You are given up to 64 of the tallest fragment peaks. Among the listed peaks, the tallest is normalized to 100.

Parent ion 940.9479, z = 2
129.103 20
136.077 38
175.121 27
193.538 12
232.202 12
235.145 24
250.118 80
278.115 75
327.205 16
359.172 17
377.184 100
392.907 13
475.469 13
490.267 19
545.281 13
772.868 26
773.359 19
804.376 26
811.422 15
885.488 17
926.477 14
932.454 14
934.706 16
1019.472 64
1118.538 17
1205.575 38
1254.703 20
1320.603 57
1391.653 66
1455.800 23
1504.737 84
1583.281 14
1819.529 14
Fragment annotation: 136.077 is Imm-Y; 175.121 is y1; 250.118 is a2; 278.115 is b2; 359.172 is b3-H2O; 377.184 is b3; 490.267 is b4; 804.376 is y6; 932.454 is b9-NH3; 1019.472 is y8; 1118.538 is y9; 1205.575 is y10; 1320.603 is y11; 1391.653 is y12; 1504.737 is y13
Candidate peptides:
1) NYVLADSVSQEEEEIR, probability 99%
Modifications: none
Theoretical neutral mass: 1879.8800 Da
Explained intensity: 71%
Backbone bonds with an ion: 9 of 15
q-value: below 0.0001
Protein match: DNA polymerase gamma (MIP1, P15801)
Position in protein: 524-539
Protein's organism: Saccharomyces cerevisiae
Measured neutral mass: 1879.881 Da
Stretches of unproven order: N1-Y2, S9-Q10, E11-I15

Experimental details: Derived from Saccharomyces cerevisiae. Sample details: material: mitochondria; genotype: wild type; method: Orbitrap Exploris 480, DDA positive mode. The sample was digested using trypsin. The method of fragmentation was HCD.